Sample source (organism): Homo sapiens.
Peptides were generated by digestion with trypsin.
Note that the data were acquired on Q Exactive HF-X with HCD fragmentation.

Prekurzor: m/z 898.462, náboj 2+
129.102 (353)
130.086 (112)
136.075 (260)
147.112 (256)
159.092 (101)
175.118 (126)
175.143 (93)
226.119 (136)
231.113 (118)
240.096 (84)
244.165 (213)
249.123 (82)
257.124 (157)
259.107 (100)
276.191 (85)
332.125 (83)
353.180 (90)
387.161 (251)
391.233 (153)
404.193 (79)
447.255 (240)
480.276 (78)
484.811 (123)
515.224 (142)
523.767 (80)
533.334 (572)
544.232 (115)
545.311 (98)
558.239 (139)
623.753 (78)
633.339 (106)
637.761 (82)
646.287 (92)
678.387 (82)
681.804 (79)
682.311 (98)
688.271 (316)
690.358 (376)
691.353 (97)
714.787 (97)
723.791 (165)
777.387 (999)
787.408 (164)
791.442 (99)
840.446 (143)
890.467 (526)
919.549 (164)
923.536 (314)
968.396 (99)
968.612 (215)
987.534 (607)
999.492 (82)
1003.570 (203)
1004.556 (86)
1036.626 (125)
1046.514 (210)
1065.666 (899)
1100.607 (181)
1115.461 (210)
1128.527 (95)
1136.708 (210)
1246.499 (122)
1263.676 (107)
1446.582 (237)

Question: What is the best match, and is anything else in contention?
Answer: EFQQYLPVVM(+15.99)GPLMK (secure, 99%)

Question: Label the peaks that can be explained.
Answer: 147.112 y1, 391.233 y3, 545.311 y5, 890.467 y8, 987.534 y9, 1100.607 y10, 1263.676 y11, 129.102 y1-H2O, 130.086 y1-NH3, 923.536 y9-CH4SO, 259.107 b2-H2O, 387.161 b3-H2O, 515.224 b4-H2O, 249.123 a2, 404.193 internal FQQ, 136.075 Y immonium

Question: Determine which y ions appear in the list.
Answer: y1, y3, y5, y8, y9, y10 and y11.

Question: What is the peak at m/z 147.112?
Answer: Ion y1 is the peak at m/z 147.112: the last residue (K), charge 1+.

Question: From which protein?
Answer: Importin-5 (IPO5, O00410), residues 618 to 632.

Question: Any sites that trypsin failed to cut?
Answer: No missed cleavages.